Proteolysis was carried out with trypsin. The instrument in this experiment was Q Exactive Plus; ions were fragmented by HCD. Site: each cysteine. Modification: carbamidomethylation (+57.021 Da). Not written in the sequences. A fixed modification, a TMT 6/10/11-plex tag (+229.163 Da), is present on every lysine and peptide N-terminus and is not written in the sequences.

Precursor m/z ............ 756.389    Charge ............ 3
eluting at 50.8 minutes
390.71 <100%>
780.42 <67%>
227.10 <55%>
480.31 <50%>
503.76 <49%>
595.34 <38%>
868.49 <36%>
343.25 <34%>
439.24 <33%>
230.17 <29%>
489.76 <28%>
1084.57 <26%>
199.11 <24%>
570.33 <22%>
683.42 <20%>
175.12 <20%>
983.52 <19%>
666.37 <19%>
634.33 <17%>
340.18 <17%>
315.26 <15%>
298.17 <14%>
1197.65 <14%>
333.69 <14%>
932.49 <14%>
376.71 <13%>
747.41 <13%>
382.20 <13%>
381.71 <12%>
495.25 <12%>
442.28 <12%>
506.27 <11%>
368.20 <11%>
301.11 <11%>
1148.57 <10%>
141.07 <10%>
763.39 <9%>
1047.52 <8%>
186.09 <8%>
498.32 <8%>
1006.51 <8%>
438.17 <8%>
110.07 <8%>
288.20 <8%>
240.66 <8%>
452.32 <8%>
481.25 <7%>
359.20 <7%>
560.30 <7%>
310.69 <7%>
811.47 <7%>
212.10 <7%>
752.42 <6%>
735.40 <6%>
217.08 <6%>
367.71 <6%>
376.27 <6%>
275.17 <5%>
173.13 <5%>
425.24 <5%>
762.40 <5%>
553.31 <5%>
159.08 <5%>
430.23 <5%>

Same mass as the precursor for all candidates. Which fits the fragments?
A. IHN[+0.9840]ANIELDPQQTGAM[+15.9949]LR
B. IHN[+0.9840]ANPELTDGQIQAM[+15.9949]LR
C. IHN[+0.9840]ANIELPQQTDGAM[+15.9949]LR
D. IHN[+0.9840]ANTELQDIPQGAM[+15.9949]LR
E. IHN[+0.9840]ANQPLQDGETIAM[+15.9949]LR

B fits best.

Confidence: secure
Assigned peaks: 110.07 immonium H; 175.12 y(1); 186.09 AN internal; 199.11 PE-CO internal; 212.10 NP internal; 217.08 TD internal; 227.10 PE internal; 230.17 cleaved tag; 240.66 b(2)²⁺; 288.20 y(2); 298.17 b(3)²⁺; 301.11 N[+0.9840]AN internal; 315.26 a(1); 333.69 b(4)²⁺; 340.18 PEL internal; 343.25 b(1); 381.71 b(5)-H2O²⁺; 382.20 b(5)-NH3²⁺; 390.71 b(5)²⁺; 430.23 b(6)-H2O²⁺; 438.17 HN[+0.9840]AN internal; 439.24 b(6)²⁺; 442.28 y(4)-CH4SO; 452.32 a(2); 480.31 b(2); 495.25 b(7)-NH3²⁺; 503.76 b(7)²⁺; 506.27 y(4); 560.30 b(8)²⁺; 570.33 y(5)-CH4SO; 595.34 b(3); 634.33 y(5); 666.37 b(4); 683.42 y(6)-CH4SO; 747.41 y(6); 752.42 a(5); 762.40 b(5)-H2O; 763.39 b(5)-NH3; 780.42 b(5); 811.47 y(7)-CH4SO; 868.49 y(8)-CH4SO; 932.49 y(8); 983.52 y(9)-CH4SO; 1006.51 b(7); 1047.52 y(9); 1084.57 y(10)-CH4SO; 1148.57 y(10); 1197.65 y(11)-CH4SO